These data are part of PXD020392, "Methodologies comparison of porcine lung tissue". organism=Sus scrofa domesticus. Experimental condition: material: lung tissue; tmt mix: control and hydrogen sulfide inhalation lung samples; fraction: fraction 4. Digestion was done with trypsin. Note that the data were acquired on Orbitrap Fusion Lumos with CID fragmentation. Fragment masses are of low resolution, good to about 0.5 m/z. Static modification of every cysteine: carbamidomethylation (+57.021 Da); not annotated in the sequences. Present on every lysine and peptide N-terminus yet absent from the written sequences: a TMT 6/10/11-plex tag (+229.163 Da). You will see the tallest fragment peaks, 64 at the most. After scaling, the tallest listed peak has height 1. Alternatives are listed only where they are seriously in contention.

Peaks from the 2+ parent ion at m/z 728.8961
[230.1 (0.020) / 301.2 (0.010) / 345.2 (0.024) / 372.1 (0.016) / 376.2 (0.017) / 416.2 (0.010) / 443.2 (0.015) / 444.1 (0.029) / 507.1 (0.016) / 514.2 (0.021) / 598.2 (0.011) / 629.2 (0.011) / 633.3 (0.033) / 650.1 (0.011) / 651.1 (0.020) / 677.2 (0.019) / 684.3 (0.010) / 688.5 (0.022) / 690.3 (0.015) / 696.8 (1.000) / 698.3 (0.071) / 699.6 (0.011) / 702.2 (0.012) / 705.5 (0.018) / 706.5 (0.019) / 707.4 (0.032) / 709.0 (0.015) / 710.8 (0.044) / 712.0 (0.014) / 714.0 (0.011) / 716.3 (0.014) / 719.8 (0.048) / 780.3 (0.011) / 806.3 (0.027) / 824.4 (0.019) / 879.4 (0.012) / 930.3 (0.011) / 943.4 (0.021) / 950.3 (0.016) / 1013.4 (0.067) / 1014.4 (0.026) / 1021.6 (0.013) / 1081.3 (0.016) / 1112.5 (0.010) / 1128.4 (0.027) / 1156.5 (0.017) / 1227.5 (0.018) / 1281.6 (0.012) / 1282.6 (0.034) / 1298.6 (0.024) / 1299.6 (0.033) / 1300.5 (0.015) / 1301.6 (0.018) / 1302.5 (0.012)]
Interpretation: AAAAYEQM(+15.99)K (90%)
Elemental formula: C58[13C]8H107N13[15N]2O19S
Precursor mass error: -1.4 ppm
Share of listed intensity explained: 8%
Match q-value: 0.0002
Order not fixed by the main ion series: A1-A4, Y5-E6, Q7-K9
Marked peaks: 651.1: y3, 943.4: y5, 514.2: b4, 806.3: b6, 633.3: y3-H2O, 719.8: prec-H2O^2